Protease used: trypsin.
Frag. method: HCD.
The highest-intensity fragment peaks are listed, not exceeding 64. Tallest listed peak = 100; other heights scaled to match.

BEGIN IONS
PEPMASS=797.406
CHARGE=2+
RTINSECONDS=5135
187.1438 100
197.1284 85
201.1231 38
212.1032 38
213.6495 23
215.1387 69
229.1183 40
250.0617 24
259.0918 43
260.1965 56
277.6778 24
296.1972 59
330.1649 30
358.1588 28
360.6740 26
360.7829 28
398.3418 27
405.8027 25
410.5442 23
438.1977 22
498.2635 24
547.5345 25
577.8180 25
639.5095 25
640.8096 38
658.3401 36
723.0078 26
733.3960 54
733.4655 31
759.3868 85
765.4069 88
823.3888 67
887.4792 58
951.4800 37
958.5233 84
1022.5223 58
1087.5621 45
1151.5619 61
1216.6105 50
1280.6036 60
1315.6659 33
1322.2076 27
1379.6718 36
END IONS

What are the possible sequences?
ITVEEAKGM(+15.99)ETELK (very strong)

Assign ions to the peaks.
- a2, 187.1438
- b2-H2O, 197.1284
- b2, 215.1387
- y2, 260.1965
- b3-H2O, 296.1972
- internal TVE, 330.1649
- internal VEE, 358.1588
- y11++, 640.8096
- y7-CH4SO, 759.3868
- parent-CH4SO++, 765.4069
- y7, 823.3888
- y8-CH4SO, 887.4792
- y8, 951.4800
- y9-CH4SO, 958.5233
- y9, 1022.5223
- y10-CH4SO, 1087.5621
- y10, 1151.5619
- y11-CH4SO, 1216.6105
- y11, 1280.6036
- y12-CH4SO, 1315.6659
- y12, 1379.6718